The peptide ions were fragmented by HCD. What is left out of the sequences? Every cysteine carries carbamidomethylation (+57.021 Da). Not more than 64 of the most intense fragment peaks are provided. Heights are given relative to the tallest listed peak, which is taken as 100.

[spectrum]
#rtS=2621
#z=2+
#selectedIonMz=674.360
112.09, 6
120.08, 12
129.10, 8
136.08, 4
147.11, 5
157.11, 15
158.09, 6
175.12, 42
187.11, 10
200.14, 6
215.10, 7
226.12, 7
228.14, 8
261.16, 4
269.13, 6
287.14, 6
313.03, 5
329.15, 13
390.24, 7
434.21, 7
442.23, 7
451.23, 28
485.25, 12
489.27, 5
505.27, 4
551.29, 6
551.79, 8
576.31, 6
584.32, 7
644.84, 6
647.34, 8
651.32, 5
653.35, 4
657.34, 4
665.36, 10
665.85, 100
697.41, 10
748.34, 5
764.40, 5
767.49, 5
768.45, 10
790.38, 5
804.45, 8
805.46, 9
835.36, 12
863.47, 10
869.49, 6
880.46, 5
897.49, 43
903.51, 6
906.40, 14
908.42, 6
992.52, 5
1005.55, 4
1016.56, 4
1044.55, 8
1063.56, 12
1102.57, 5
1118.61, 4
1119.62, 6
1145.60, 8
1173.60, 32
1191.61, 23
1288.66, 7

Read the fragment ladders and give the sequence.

Converting the precursor at m/z 674.360 (2+) to neutral mass gives 1346.705 Da.

The y-ion series, read from the C-terminus, with a start of 19.018 (water plus a proton):
y1 175.12: +156.10 = R
y3 451.23: +276.11 = a gap that may be E + F (this step gives no order)
y5 651.32: +200.09 = a gap that may be A + E (this step gives no order)
y6 764.40: +113.08 = L/I
y7 863.47: +99.07 = V
y8 992.52: +129.05 = E
y9 1063.56: +71.04 = A
y10 1191.61: +128.05 = Q
What is left from the last y ion to MH+: 156.10 = R

Stepping through the b ions from the N-terminus, beginning from a proton (1.007):
b? 485.25: +484.24 = an unassigned stretch
b? 584.32: +99.07 = V
b? 697.41: +113.09 = L/I
b? 768.45: +71.04 = A
b? 897.49: +129.04 = E
b? 1044.55: +147.06 = F
b? 1173.60: +129.05 = E
End of the b ladder to MH+ - H2O: 156.10 = R

The match is RQAEVLAEFER (calculated mass 1346.694 Da). The mass differences alone cannot distinguish L from I.

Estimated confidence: very strong
Explained peaks: y1 +R at 175.12 | y3 +FE at 451.23 | y5 +AE at 651.32 | y6 +L at 764.40 | y7 +V at 863.47 | y8 +E at 992.52 | y9 +A at 1063.56 | y10 +Q at 1191.61 | b4 at 485.25 | b5 +V at 584.32 | b6 +L at 697.41 | b7 +A at 768.45 | b8 +E at 897.49 | b9 +F at 1044.55 | b10 +E at 1173.60 | y1-H2O at 157.11 | y1-NH3 at 158.09 | y2-NH3 at 287.14 | y3-NH3 at 434.21 | b8-NH3 at 880.46 | a8 at 869.49 | a10 at 1145.60 | p-H2O²⁺ at 665.36 | p-NH3²⁺ at 665.85 | int. QAE at 329.15 | imm. R-NH3 at 112.09 | imm. F at 120.08